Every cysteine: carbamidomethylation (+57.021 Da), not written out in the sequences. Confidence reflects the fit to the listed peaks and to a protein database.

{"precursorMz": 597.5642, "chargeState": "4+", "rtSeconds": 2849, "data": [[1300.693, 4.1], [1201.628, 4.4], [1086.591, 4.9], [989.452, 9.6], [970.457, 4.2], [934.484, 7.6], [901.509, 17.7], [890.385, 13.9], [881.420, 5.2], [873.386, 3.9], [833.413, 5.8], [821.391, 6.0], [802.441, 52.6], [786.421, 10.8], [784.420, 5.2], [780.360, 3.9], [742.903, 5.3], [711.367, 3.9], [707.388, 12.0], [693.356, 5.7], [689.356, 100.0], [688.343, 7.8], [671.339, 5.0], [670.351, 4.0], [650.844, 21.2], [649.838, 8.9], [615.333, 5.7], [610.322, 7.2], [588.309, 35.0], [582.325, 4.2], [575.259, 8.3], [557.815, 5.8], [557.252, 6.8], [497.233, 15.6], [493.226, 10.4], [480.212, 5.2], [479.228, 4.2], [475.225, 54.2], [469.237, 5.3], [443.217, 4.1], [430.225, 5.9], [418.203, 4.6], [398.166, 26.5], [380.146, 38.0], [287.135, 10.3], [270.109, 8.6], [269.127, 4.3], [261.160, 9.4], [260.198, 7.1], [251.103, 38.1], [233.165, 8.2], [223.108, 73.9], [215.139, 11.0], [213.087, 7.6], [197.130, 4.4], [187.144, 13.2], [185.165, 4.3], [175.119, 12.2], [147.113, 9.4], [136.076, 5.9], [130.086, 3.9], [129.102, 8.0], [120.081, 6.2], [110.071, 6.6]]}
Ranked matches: {"KQCASLQSAIADAEQRGELALK": "probable, 90%"}
Chemical formula: C99H171N31O35S | Error: +0.1 ppm | Explained intensity: 15% | Bond coverage: 10 of 21 | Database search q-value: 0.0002
Peak identities: y1-H2O 129.10, y1-NH3 130.09, y1 147.11, y2 260.20, b8-H2O++ 443.22, b9-NH3++ 479.23, b5-H2O 557.25, y10++ 557.82, b5 575.26, y11++ 615.33, y12++ 650.84, b6 688.34, y13++ 707.39, y14++ 742.90, y15++ 786.42, y12 1300.69

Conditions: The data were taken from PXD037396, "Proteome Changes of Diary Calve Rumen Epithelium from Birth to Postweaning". Taxonomy: Bos taurus. The sample: strain: Holstein; material: rumen epithelium. Protease: trypsin. Fragmentation: HCD; instrument: Q Exactive HF.